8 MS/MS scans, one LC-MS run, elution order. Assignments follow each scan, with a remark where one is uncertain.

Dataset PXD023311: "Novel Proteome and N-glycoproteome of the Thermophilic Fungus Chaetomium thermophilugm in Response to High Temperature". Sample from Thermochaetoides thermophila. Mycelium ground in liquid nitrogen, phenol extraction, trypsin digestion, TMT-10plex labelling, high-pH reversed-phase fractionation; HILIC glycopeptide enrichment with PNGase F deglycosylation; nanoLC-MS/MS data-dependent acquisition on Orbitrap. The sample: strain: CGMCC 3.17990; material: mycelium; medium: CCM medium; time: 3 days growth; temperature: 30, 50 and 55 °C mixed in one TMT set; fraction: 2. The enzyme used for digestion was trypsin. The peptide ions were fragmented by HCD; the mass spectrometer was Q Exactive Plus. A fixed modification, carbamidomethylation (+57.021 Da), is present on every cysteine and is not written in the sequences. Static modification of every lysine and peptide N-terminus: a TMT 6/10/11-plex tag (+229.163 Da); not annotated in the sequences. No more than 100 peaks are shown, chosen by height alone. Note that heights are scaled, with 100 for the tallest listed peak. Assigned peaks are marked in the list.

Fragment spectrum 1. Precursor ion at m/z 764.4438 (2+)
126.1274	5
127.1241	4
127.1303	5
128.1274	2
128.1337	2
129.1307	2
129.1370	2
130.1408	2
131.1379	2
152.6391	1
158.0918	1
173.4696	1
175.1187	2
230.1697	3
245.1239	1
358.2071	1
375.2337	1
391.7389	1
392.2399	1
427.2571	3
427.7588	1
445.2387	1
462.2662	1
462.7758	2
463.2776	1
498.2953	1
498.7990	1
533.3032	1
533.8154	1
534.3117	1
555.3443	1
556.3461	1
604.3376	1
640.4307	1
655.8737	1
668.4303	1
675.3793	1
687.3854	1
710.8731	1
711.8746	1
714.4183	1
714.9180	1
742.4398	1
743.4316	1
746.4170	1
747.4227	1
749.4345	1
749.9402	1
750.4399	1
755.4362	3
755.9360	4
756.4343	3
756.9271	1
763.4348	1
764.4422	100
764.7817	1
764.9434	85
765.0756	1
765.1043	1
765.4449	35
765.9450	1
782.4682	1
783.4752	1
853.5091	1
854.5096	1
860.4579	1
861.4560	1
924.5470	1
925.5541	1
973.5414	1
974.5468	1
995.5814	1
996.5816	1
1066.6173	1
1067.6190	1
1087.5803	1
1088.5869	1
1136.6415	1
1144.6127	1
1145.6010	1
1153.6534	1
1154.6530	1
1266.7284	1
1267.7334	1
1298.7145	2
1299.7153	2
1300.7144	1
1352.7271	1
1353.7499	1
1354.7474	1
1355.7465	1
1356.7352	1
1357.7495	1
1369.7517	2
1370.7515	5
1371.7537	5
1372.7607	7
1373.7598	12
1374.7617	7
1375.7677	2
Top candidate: not identified
Neutral mass: 1526.873 Da

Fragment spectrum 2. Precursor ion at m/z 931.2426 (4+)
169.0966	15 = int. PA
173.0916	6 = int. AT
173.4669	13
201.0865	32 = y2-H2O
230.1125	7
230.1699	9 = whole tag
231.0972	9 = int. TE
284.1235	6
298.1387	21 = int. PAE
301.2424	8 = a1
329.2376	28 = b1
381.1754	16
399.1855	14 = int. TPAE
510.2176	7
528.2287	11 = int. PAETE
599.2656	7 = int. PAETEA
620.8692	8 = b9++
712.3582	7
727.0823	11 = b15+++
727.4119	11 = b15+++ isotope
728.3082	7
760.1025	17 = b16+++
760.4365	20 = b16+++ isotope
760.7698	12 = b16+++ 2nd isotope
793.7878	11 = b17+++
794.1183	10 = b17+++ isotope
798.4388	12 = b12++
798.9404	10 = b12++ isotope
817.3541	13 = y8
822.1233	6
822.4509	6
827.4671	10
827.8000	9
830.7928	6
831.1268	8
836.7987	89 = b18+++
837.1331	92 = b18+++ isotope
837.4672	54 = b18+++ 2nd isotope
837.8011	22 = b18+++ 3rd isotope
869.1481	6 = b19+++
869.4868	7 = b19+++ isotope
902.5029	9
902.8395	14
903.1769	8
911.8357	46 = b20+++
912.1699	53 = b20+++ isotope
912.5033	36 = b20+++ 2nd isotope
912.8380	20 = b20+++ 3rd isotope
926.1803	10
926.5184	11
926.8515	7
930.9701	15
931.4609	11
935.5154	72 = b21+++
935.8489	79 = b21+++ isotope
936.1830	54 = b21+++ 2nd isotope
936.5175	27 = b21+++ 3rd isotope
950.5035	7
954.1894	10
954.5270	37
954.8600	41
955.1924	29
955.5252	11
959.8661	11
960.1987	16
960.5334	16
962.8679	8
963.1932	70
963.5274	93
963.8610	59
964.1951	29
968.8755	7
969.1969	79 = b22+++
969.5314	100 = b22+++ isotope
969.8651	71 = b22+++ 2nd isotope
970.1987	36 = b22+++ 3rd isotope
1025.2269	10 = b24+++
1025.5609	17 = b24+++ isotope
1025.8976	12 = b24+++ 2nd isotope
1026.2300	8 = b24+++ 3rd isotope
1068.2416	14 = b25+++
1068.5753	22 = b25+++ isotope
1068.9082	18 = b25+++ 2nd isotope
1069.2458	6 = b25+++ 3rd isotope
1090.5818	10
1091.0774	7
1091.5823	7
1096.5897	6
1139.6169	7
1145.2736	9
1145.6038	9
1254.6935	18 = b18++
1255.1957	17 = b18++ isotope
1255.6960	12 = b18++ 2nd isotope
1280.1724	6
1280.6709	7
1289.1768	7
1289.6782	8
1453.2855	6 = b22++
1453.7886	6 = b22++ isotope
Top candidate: VPVHPRPVEPEEPKEVTEPQATPAETEAEA
Certainty: 0.90
Precursor mass error: +4.3 ppm
Cleavages seen: 13 of 29
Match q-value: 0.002
Neutral mass: 3720.941 Da

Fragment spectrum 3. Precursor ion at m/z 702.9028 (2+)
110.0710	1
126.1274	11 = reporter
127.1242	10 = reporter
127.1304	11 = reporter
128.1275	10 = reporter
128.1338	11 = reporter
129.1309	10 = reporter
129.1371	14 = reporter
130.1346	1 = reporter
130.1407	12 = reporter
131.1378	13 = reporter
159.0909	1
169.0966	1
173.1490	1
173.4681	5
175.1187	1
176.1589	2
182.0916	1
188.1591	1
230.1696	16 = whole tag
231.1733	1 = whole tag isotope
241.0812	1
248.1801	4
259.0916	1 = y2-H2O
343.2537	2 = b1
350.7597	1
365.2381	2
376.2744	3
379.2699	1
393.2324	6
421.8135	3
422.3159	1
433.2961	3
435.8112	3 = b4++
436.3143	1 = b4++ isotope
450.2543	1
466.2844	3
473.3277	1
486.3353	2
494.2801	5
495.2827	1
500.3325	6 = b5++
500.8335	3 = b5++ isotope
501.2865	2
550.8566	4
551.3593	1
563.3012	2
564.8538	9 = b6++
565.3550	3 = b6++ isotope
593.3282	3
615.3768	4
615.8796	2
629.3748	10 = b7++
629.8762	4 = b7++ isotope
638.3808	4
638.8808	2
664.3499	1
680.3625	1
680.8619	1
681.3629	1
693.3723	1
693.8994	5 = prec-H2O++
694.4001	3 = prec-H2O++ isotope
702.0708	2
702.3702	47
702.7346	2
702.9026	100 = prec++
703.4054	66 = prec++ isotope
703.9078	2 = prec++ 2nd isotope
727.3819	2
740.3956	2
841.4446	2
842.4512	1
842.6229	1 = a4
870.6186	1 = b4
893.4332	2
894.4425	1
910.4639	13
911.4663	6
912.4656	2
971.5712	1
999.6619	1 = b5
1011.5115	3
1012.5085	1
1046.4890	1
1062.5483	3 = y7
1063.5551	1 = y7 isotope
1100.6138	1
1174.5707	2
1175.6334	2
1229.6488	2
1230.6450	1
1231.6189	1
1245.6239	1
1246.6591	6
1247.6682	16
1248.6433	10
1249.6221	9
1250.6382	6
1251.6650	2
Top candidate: LKGIEEEE
Certainty: 0.80
Lower-ranked matches: none of these (confidence 0.20)
Neutral mass: 1403.791 Da

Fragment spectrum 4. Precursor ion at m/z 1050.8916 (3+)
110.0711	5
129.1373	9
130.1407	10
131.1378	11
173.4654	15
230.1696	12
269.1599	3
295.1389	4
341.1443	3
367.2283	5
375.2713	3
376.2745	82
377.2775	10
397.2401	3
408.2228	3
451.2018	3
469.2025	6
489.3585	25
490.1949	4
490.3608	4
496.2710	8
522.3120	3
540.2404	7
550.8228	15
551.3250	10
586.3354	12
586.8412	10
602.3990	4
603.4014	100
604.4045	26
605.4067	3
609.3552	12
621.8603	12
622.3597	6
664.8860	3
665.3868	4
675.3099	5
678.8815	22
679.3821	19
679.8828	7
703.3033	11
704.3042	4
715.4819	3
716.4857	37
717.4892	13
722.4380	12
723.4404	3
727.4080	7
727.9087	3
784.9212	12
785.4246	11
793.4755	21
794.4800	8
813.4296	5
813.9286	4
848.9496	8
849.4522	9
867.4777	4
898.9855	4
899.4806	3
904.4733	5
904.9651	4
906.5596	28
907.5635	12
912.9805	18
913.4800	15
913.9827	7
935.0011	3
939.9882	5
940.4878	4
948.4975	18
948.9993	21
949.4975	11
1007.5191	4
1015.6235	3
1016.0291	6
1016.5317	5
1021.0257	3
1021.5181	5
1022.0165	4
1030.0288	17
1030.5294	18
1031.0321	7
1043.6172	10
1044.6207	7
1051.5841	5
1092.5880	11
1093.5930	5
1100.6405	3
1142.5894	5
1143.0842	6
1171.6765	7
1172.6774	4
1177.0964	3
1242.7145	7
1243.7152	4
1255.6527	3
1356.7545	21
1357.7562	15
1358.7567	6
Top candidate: unidentified
Neutral mass: 3149.653 Da

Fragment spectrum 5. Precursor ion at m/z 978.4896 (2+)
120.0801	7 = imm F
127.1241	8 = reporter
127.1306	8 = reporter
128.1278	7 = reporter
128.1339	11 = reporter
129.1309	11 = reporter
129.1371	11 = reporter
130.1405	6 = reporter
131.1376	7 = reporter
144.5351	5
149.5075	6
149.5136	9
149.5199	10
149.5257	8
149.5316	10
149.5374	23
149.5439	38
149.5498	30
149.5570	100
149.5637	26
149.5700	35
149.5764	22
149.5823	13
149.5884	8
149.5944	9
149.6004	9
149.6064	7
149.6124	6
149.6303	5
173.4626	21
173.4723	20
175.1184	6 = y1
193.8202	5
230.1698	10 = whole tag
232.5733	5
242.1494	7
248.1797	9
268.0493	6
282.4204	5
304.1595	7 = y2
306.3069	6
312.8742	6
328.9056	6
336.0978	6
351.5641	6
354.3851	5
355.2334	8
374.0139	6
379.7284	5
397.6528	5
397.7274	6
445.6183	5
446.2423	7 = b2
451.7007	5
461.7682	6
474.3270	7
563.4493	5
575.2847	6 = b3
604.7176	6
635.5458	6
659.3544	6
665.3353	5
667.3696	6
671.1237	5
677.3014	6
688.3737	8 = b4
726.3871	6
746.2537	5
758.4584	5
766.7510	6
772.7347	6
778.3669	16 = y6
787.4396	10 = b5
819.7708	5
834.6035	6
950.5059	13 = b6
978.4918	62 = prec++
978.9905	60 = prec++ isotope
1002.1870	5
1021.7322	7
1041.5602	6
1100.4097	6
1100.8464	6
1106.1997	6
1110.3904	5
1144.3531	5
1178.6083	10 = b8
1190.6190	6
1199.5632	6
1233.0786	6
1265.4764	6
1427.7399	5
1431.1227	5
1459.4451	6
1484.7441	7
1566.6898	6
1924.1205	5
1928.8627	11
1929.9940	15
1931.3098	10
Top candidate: TDEIVYLDFTPEER
Certainty: 0.90
Precursor mass error: -4.1 ppm
Cleavages seen: 8 of 13
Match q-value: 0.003
Neutral mass: 1954.965 Da

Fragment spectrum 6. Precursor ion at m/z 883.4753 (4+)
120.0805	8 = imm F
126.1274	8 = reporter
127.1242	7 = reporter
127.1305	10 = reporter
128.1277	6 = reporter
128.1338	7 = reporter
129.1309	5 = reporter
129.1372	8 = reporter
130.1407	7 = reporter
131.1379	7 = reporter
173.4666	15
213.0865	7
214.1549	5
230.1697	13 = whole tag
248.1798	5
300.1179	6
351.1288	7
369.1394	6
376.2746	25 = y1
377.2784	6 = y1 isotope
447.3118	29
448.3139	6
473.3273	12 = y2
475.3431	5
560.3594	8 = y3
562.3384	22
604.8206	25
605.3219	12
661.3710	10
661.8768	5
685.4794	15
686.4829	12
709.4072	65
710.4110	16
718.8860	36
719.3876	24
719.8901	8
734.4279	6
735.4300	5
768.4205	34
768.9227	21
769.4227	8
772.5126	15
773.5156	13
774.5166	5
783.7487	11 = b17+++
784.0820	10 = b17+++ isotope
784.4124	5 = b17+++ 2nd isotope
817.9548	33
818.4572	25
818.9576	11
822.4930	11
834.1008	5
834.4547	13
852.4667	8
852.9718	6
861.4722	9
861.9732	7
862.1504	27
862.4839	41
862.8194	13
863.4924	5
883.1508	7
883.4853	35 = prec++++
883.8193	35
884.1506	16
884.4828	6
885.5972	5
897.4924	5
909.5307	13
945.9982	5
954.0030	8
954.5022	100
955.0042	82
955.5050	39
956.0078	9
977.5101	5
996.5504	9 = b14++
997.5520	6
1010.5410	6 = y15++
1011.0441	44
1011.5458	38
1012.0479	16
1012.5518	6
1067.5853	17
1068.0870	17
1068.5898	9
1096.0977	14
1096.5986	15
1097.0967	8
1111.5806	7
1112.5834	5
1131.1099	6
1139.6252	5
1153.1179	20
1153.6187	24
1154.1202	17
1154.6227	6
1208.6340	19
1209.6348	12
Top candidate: GDDAVLEQKPELHTVEEFFTNLSPK
Certainty: 0.90
Precursor mass error: -5.4 ppm
Cleavages seen: 6 of 24
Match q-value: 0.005
Neutral mass: 3529.872 Da

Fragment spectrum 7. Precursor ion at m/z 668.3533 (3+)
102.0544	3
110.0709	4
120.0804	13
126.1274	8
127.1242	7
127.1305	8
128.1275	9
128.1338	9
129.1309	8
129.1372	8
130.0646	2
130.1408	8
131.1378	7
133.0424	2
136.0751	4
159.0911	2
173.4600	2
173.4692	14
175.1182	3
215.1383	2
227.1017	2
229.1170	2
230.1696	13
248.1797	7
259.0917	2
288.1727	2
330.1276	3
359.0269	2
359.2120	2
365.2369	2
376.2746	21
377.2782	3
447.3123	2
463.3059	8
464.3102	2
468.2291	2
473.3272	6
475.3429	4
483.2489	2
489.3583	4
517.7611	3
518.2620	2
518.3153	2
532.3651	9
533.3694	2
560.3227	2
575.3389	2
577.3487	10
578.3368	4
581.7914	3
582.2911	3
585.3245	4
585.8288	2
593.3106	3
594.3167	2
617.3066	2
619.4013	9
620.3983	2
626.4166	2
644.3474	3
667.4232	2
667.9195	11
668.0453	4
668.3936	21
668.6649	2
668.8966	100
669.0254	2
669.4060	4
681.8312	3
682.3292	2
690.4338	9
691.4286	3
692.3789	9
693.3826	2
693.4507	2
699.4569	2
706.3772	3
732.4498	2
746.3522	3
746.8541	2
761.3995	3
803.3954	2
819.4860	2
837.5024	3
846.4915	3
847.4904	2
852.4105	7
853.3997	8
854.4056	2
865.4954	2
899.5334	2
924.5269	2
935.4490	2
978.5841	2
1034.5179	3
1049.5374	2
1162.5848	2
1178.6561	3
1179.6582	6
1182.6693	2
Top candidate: none found
Neutral mass: 2002.038 Da

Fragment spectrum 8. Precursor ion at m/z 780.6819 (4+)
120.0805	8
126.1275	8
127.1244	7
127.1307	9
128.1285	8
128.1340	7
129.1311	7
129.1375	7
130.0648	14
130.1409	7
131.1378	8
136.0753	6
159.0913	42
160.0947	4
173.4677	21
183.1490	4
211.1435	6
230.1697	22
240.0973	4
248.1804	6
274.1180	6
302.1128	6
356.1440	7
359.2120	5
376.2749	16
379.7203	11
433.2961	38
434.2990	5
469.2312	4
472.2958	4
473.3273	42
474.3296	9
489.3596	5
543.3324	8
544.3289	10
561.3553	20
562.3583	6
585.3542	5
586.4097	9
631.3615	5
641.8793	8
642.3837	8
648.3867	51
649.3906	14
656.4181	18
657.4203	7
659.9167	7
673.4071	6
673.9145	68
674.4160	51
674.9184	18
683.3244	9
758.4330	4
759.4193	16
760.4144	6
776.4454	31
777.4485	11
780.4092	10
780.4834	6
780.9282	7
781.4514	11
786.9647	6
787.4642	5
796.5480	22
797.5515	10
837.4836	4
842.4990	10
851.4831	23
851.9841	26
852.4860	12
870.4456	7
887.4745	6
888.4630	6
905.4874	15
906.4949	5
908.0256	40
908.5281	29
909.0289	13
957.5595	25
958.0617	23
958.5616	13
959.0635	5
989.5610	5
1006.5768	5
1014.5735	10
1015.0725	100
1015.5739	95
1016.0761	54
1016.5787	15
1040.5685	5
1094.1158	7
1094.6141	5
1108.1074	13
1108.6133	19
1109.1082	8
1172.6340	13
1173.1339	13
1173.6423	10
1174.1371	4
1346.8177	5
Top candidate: no peptide assigned
Neutral mass: 3118.698 Da